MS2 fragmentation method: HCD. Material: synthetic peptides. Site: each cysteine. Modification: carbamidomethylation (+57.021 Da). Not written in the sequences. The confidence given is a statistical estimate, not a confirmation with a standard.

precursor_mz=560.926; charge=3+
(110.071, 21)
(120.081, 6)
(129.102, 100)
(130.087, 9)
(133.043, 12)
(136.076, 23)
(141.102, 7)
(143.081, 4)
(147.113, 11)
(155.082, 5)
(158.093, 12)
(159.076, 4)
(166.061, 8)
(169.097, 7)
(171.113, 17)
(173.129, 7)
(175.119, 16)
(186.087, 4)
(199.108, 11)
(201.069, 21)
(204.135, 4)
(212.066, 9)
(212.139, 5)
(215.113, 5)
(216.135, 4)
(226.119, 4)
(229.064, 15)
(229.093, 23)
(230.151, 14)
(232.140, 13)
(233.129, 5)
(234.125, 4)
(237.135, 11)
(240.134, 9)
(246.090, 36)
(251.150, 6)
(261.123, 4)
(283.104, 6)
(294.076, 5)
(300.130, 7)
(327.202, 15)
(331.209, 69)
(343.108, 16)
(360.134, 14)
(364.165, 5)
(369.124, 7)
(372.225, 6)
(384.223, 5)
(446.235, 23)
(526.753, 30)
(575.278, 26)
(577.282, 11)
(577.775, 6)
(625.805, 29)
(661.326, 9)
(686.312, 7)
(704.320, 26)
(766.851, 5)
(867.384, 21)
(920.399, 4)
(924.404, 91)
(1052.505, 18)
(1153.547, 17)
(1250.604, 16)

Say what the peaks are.
ion	m/z
y1	175.119
y2	232.140
y3	331.209
y4	446.235
y5	575.278
y6	704.320
y7	867.384
y8	924.404
y9	1052.505
y9++	526.753
y10	1153.547
y10++	577.282
y11	1250.604
y11++	625.805
y12++	661.326
b2	246.090
b3	360.134
y1-NH3	158.093
y2-NH3	215.113
y6-H2O	686.312
y14-NH3++	766.851
b2-NH3	229.064
b3-NH3	343.108
int. AP-CO	141.102
int. AP	169.097
int. PT-CO	171.113
int. NA	186.087
int. PT	199.108
int. TK-H2O	212.139
int. NN	229.093
int. TK	230.151
int. NNA	300.130
int. PTK	327.202
int. PTKG	384.223
immonium Y	136.076

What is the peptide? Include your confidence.
1) MNNAPTKGYEEDVGR, probability 99%

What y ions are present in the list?
y1, y2, y3, y4, y5, y6, y7, y8, y9, y10, y11 and y12.